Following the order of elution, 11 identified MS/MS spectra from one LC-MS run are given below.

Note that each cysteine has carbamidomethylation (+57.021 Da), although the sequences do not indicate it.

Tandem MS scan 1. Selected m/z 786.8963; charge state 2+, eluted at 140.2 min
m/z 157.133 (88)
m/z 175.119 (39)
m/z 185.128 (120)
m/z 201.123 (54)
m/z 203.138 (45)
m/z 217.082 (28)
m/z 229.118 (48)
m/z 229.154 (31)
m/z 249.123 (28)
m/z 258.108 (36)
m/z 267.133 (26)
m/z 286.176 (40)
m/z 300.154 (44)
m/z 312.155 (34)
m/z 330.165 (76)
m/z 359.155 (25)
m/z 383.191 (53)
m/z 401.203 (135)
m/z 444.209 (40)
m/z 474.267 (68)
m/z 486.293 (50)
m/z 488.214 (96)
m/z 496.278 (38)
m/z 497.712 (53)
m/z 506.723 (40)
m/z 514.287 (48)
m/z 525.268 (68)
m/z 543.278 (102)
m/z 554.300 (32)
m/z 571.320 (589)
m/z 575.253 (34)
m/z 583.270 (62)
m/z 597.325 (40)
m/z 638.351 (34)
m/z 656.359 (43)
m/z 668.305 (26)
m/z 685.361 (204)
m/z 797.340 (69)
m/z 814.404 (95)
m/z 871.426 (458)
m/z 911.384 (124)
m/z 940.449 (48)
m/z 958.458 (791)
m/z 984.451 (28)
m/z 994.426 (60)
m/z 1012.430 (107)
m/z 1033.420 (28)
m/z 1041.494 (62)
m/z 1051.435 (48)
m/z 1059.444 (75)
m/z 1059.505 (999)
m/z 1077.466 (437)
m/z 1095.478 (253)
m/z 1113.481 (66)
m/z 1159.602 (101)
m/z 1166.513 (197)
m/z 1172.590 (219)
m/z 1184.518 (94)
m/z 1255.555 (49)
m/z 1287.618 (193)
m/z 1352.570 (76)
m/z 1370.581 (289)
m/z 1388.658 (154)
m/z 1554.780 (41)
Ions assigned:
175.12,y1 +R
474.27,y4 +PTT
571.32,y5 +P
685.36,y6 +N
814.40,y7 +E
871.43,y8 +G
958.46,y9 +S
1059.51,y10 +T
1172.59,y11 +L
1287.62,y12 +D
1388.66,y13 +T
185.13,b2 +AL
286.18,b3 +T
401.20,b4 +D
514.29,b5 +L
940.45,y9-H2O
1041.49,y10-H2O
383.19,b4-H2O
496.28,b5-H2O
597.33,b6-H2O
157.13,a2
486.29,a5
201.12,internal DL-CO
217.08,internal TD
229.12,internal DL
300.15,internal PTT
312.16,internal LTD-H2O
330.17,internal LTD
Possible sequences:
- ALTDLTSGENPPTTR: almost certain, 99%
Calculated mass: 1571.7791 Da; Share of listed intensity explained: 62%; From protein: Prevent-host-death family protein (APY09_01175, A0A0V8RY65); Order not shown by the fragments: A1-L2, P12-T14

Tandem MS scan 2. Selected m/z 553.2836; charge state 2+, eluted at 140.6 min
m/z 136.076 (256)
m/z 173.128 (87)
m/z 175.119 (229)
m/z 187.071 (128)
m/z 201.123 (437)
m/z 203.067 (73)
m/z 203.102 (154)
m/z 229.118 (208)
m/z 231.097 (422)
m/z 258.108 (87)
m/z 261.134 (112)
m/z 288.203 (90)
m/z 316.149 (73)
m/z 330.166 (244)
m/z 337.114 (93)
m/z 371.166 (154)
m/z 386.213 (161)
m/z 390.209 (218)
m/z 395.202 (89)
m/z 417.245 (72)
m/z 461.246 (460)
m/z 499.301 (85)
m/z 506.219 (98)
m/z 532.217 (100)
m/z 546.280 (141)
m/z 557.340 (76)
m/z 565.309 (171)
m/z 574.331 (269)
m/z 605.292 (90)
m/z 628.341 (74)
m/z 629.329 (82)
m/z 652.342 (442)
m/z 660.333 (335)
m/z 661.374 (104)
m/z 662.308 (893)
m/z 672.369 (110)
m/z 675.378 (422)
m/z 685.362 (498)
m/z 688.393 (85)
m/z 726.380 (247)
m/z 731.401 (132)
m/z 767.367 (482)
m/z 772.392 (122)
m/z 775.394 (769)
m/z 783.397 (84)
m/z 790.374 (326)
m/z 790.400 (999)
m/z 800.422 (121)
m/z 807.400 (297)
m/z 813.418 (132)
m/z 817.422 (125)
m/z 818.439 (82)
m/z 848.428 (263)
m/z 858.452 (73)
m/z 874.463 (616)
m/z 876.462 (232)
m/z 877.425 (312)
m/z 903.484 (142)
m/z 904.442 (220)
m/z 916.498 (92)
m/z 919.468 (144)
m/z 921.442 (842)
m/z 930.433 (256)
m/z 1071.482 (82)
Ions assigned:
175.12,y1 +R
390.21,y4 +GAS
461.25,y5 +A
574.33,y6 +L
675.38,y7 +T
790.40,y8 +D
903.48,y9 +I
203.07,b2 +SD
316.15,b3 +I
772.39,y8-H2O
330.17,internal IDT
Possible sequences:
- SDIDTLAGASR: highly likely, 90%
Calculated mass: 1104.5411 Da; Share of listed intensity explained: 22%; Order not shown by the fragments: S1-D2, G8-S10

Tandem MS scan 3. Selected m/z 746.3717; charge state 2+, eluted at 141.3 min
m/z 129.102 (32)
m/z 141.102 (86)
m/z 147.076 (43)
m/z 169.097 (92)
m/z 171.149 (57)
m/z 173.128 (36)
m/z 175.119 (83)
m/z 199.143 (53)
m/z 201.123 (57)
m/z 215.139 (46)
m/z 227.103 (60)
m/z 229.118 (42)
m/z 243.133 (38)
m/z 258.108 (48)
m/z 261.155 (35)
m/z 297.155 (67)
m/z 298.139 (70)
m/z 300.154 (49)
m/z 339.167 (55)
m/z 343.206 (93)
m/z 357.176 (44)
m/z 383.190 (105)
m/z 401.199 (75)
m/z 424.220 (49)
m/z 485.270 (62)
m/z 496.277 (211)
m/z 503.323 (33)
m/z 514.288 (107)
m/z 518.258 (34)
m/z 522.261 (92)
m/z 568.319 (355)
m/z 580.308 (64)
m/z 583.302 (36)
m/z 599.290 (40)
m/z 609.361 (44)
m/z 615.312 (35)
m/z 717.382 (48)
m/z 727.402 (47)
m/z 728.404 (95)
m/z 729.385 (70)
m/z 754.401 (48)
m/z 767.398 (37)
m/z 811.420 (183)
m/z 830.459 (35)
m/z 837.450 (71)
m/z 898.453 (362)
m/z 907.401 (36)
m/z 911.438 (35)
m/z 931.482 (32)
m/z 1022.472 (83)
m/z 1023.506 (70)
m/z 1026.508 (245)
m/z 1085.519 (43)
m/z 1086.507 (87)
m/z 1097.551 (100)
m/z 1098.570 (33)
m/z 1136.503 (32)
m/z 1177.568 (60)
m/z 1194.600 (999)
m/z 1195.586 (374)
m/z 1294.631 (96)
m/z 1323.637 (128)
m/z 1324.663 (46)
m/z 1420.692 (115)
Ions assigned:
175.12,y1 +R
343.21,y3 +PA
568.32,y5 +PQ
754.40,y6 +W
811.42,y7 +G
898.45,y8 +S
1026.51,y9 +Q
1097.55,y10 +A
1194.60,y11 +P
1323.64,y12 +E
1420.69,y13 +P
169.10,b2 +AP
298.14,b3 +E
1177.57,y11-NH3
907.40,b9-NH3
141.10,a2
227.10,internal PE
297.16,internal PAQ
Possible sequences:
- APEPAQSGWPQPAR: almost certain, 99%
Calculated mass: 1490.7266 Da; Share of listed intensity explained: 52%; From protein: DNA-directed DNA polymerase (APY09_01945, A0A0V8RYM1); Order not shown by the fragments: P10-Q11, P12-A13

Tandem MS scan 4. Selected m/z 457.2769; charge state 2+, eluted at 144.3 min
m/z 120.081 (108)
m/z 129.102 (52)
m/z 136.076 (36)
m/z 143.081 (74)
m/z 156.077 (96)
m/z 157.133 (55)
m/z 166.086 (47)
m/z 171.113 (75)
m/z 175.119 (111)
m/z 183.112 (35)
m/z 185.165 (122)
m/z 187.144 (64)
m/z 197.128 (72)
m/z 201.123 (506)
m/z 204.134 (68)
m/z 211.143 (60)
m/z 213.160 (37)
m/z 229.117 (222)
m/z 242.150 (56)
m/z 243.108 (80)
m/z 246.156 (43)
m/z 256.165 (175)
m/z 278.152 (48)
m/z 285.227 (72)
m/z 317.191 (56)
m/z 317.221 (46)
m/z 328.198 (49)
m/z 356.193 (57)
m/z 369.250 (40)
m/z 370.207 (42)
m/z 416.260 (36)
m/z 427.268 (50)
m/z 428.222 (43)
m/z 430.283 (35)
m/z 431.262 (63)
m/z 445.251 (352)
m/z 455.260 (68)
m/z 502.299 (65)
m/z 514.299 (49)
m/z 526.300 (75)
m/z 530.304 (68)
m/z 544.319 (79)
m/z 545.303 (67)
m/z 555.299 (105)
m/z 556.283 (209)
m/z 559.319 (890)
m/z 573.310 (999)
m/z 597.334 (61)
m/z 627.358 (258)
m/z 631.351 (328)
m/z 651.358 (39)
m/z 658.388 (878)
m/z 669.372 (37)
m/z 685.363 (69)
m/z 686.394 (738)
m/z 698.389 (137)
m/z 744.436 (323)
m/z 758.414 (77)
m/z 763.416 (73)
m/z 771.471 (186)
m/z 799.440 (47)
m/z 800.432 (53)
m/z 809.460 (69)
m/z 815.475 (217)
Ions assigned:
204.13,y2 +GK
317.22,y3 +I
431.26,y4 +N
502.30,y5 +A
559.32,y6 +G
658.39,y7 +V
771.47,y8 +I
143.08,b2 +AA
256.17,b3 +I
597.33,b7
129.10,y1-H2O
243.11,internal GAN
356.19,internal GANI
Possible sequences:
- AAIVGANIGK: almost certain, 99%
Calculated mass: 912.5393 Da; Share of listed intensity explained: 29%; Order not shown by the fragments: G9-K10

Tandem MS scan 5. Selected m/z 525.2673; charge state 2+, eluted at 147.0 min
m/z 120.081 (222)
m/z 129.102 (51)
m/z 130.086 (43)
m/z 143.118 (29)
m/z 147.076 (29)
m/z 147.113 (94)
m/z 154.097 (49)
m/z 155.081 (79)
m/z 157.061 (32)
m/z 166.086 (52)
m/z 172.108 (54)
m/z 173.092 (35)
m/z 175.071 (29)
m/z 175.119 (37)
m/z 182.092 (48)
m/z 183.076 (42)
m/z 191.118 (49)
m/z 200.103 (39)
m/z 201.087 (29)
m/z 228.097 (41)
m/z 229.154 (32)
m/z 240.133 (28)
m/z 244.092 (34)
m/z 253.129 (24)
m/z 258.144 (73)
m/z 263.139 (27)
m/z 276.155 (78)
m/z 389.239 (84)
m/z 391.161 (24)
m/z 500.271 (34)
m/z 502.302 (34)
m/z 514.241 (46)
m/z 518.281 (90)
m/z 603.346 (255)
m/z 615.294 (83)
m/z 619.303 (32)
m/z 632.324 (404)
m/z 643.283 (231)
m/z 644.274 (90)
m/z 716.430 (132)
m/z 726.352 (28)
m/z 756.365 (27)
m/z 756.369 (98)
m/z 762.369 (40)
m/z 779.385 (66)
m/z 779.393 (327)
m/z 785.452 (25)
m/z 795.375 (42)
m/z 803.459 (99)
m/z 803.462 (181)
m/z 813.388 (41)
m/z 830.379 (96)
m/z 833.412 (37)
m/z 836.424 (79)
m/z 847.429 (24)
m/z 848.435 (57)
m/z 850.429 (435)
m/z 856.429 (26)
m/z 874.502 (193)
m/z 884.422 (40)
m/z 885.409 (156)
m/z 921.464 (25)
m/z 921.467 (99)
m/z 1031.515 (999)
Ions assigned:
147.11,y1 +K
276.16,y2 +E
389.24,y3 +L
518.28,y4 +E
632.32,y5 +N
779.39,y6 +F
850.43,y7 +A
921.47,y8 +A
200.10,b2 +QA
129.10,y1-H2O
130.09,y1-NH3
258.14,y2-H2O
500.27,y4-H2O
615.29,y5-NH3
762.37,y6-NH3
182.09,b2-H2O
183.08,b2-NH3
253.13,b3-H2O
514.24,b5-H2O
643.28,b6-H2O
756.37,b7-H2O
885.41,b8-H2O
172.11,a2
244.09,internal NE
391.16,internal FNE
120.08,imm(F)
Possible sequences:
- QAAFNELEK: almost certain, 99%
Calculated mass: 1048.5189 Da; Share of listed intensity explained: 48%; Order not shown by the fragments: none

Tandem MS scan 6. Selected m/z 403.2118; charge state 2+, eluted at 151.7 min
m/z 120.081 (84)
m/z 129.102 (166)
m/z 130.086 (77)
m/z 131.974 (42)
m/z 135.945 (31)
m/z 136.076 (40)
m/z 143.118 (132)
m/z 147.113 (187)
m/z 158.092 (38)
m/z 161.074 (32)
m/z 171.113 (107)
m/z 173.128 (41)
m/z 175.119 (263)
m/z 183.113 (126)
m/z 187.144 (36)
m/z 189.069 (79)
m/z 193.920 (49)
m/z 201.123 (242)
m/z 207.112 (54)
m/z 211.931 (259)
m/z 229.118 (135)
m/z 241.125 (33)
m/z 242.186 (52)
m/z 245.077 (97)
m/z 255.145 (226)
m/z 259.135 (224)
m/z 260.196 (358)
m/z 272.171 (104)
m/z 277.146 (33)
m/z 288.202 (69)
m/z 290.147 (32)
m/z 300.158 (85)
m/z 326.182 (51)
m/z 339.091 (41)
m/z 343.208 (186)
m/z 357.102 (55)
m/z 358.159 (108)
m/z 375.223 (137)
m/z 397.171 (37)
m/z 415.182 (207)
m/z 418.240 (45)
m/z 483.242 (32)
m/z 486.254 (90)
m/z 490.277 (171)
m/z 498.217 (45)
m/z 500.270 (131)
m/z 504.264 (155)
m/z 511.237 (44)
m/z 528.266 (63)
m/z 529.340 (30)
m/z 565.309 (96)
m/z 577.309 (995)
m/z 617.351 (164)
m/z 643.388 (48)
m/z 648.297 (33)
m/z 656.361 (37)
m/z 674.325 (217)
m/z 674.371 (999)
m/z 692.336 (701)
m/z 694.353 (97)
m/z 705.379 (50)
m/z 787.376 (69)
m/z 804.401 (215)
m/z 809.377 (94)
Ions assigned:
147.11,y1 +K
260.20,y2 +L
375.22,y3 +D
504.26,y4 +E
617.35,y5 +L
674.37,y6 +G
189.07,b2 +MG
129.10,y1-H2O
130.09,y1-NH3
242.19,y2-H2O
486.25,y4-H2O
656.36,y6-H2O
161.07,a2
300.16,internal GLE
358.16,internal LED
415.18,internal GLED
Possible sequences:
- MGLEDLK: almost certain, 99%
Calculated mass: 804.4051 Da; Share of listed intensity explained: 33%; Order not shown by the fragments: none

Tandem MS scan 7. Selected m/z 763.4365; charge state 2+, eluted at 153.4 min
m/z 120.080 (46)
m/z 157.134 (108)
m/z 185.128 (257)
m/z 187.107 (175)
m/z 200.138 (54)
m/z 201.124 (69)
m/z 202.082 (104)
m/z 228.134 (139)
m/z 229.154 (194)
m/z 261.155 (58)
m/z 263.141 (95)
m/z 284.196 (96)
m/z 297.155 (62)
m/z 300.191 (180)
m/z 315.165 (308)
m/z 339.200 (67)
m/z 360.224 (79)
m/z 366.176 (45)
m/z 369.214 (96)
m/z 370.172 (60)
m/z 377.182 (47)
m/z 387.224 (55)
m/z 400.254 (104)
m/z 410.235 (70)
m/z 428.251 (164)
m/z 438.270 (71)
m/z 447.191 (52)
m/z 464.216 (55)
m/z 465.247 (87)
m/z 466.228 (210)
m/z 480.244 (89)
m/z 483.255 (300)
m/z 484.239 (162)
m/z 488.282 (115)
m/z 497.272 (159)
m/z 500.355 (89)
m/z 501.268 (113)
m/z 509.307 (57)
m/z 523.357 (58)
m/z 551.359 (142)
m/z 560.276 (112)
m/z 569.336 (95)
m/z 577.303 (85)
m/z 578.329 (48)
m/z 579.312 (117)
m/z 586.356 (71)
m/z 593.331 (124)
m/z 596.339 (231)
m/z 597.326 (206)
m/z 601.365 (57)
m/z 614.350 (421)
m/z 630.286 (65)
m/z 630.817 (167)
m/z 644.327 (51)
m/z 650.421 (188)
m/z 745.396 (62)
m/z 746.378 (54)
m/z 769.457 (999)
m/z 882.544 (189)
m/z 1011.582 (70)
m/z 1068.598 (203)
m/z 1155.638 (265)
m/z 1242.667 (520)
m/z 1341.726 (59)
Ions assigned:
261.16,y3 +GGK
360.22,y4 +V
488.28,y5 +Q
601.37,y6 +I
769.46,y8 +PA
882.54,y9 +L
1011.58,y10 +E
1068.60,y11 +G
1155.64,y12 +S
578.33,y12++
1242.67,y13 +S
1341.73,y14 +V
185.13,b2 +AL
284.20,b3 +V
644.33,b7
187.11,y2-NH3
497.27,b6-H2O
157.13,a2
300.19,internal LVS
387.22,internal LVSS
509.31,internal PAIQV
Possible sequences:
- ALVSSGELPAIQVGGK: almost certain, 99%
Calculated mass: 1524.8512 Da; Share of listed intensity explained: 42%; Order not shown by the fragments: A1-L2, P9-A10, G14-K16

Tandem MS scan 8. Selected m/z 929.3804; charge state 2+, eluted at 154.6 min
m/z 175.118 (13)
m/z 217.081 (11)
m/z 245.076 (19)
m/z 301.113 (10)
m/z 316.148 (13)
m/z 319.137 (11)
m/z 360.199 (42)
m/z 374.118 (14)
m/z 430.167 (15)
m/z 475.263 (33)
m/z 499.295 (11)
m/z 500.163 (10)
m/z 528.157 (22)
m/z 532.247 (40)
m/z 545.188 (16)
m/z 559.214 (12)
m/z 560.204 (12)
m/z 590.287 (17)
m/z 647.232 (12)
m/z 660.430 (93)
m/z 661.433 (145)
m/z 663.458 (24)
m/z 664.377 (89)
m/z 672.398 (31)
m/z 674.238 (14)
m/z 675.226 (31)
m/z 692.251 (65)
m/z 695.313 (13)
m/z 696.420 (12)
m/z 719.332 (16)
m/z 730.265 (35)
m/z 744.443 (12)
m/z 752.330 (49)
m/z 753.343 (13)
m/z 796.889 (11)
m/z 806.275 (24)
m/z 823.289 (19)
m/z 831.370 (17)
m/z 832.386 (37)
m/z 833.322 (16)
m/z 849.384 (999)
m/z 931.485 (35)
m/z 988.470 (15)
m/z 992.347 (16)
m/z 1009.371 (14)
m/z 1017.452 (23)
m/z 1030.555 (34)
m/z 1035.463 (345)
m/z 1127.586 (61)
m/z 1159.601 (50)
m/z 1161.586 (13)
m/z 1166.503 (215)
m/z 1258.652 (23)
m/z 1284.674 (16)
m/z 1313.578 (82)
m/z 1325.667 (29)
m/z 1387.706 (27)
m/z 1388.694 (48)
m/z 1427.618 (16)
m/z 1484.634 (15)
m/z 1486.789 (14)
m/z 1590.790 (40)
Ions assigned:
175.12,y1 +R
360.20,y3 +NA
532.25,y5 +GD
695.31,y6 +Y
752.33,y7 +G
849.38,y8 +P
1035.46,y9 +W
1166.50,y10 +M
1313.58,y11 +F
1427.62,y12 +N
1484.63,y13 +G
245.08,b2 +DE
374.12,b3 +E
545.19,b5 +GN
692.25,b6 +F
823.29,b7 +M
1009.37,b8 +W
831.37,y8-H2O
1017.45,y9-H2O
528.16,b5-NH3
674.24,b6-H2O
675.23,b6-NH3
992.35,b8-NH3
217.08,a2
301.11,internal EGN
Possible sequences:
- DEEGNFMWPGYGDNAR: almost certain, 99%
Calculated mass: 1856.7424 Da; Share of listed intensity explained: 66%; From protein: Phosphoenolpyruvate carboxykinase [GTP] (pckG, A0A0V8RYG4); Order not shown by the fragments: D1-E2, G12-D13, N14-A15

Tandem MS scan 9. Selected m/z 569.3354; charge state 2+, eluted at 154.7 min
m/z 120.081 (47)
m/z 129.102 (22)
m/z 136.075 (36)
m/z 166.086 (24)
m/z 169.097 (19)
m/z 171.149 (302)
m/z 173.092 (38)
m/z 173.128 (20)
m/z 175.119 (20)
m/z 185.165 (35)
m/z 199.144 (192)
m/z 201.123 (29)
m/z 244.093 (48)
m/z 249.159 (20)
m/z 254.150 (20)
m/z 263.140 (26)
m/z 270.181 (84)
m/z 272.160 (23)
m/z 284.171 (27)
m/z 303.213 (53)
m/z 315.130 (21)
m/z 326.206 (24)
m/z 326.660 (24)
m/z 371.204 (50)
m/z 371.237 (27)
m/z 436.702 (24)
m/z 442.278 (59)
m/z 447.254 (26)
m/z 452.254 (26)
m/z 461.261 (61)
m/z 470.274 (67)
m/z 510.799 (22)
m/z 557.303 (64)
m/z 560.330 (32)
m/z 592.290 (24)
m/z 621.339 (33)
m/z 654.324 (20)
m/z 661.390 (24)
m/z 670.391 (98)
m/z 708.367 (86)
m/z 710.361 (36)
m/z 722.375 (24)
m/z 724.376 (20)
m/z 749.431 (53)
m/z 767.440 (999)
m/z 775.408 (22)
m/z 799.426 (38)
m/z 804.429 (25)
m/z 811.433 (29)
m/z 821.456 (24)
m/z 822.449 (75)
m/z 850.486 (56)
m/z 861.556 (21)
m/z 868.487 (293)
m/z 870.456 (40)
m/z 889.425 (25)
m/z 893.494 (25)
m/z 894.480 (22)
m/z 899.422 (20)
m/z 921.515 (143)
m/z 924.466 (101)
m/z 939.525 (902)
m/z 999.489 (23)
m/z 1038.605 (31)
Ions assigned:
284.17,y2 +HK
371.20,y3 +S
470.27,y4 +V
670.39,y6 +TV
767.44,y7 +P
868.49,y8 +T
939.53,y9 +A
1038.61,y10 +V
199.14,b2 +VV
270.18,b3 +A
129.10,y1-H2O
749.43,y7-H2O
850.49,y8-H2O
921.52,y9-H2O
461.26,y9-H2O++
510.80,y10-H2O++
171.15,a2
560.33,precursor-H2O++
173.09,internal AT
173.13,internal TV-CO
201.12,internal TV
254.15,internal VAT-H2O
272.16,internal VAT
621.34,internal PTVVSH
Possible sequences:
- VVATPTVVSHK: almost certain, 99%
Calculated mass: 1136.6554 Da; Share of listed intensity explained: 73%; Order not shown by the fragments: T6-V7, H10-K11

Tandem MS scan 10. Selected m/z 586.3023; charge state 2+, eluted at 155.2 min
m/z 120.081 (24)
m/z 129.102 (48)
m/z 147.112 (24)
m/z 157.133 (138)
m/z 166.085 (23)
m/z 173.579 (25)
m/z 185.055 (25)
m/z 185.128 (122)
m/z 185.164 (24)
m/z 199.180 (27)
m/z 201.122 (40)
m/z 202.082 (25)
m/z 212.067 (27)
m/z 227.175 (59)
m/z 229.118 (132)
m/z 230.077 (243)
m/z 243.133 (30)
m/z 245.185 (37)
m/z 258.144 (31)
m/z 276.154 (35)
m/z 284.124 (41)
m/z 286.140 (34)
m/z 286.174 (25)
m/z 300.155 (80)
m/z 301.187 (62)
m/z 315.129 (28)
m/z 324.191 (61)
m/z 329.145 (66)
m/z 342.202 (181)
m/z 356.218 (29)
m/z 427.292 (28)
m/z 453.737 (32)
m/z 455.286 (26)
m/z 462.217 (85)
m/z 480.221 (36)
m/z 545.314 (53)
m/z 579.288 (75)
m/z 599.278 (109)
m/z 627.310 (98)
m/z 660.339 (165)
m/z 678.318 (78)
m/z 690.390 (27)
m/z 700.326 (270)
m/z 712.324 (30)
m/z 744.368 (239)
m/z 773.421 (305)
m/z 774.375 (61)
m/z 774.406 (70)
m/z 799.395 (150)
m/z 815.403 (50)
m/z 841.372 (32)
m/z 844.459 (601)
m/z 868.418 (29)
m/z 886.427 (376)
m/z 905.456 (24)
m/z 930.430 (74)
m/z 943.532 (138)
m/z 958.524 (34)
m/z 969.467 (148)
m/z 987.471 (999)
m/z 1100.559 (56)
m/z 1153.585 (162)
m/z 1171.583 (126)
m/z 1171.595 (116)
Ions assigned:
147.11,y1 +K
276.15,y2 +E
462.22,y4 +GE
599.28,y5 +H
700.33,y6 +T
799.40,y7 +V
886.43,y8 +S
987.47,y9 +T
1100.56,y10 +L
185.13,b2 +AL
286.17,b3 +T
129.10,y1-H2O
258.14,y2-H2O
868.42,y8-H2O
969.47,y9-H2O
157.13,a2
1171.60,precursor
Possible sequences:
- ALTSVTHGEEK: almost certain, 99%
Calculated mass: 1170.5881 Da; Share of listed intensity explained: 42%; From protein: Electron transfer flavoprotein subunit beta (APY09_06725, A0A0V8RST6); Order not shown by the fragments: G8-E9

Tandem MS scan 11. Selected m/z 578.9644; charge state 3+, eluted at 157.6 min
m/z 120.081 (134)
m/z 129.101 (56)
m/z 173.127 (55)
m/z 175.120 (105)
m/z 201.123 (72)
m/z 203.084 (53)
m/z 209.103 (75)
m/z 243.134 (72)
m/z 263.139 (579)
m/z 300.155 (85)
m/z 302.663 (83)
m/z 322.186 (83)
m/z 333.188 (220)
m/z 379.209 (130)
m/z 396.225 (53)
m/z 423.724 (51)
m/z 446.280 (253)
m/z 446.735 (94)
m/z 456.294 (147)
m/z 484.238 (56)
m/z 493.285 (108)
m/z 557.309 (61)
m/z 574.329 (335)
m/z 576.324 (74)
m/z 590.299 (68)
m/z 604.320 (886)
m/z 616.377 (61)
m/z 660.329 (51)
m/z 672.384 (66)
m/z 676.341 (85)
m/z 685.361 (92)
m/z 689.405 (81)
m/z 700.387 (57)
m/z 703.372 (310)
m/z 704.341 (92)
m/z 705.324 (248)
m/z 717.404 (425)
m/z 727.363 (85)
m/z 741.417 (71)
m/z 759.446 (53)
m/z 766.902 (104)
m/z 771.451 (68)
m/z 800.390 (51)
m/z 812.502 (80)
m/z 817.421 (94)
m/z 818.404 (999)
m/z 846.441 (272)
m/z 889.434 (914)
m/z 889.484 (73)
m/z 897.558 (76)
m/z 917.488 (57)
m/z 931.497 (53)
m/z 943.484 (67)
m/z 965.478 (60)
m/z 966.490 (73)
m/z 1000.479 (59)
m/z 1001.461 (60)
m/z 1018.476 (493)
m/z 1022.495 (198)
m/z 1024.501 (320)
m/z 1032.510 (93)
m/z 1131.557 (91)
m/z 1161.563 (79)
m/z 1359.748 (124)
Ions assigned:
175.12,y1 +R
333.19,y3 +SA
446.28,y4 +L
574.33,y5 +Q
703.37,y6 +E
818.40,y7 +D
889.43,y8 +A
1018.48,y9 +E
1131.56,y10 +I
209.10,b2 +AH
322.19,b3 +L
379.21,b4 +G
604.32,b6 +PQ
302.66,b6++
717.40,b7 +I
846.44,b8 +E
423.72,b8++
917.49,b9 +A
1032.51,b10 +D
1161.56,b11 +E
557.31,y5-NH3
685.36,y6-H2O
800.39,y7-H2O
1000.48,y9-H2O
1001.46,y9-NH3
700.39,b7-NH3
576.32,a6
689.41,a7
889.48,a9
173.13,internal LS-CO
201.12,internal LS
243.13,internal IE
396.23,internal LGPQ
Possible sequences:
- AHLGPQIEADEQLSAR: almost certain, 99%
Calculated mass: 1733.8697 Da; Share of listed intensity explained: 66%; Order not shown by the fragments: A1-H2, P5-Q6, S14-A15

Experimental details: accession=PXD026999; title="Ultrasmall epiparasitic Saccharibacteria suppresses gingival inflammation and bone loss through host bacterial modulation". Source species: Schaalia odontolytica. Recorded for this sample: material: cell wall; medium: brain heart infusion (BHI) broth; time: 24 h growth; extract: mutanolysin-released cell wall proteins. Proteins were cut into peptides with trypsin. MS instrument: Orbitrap Fusion.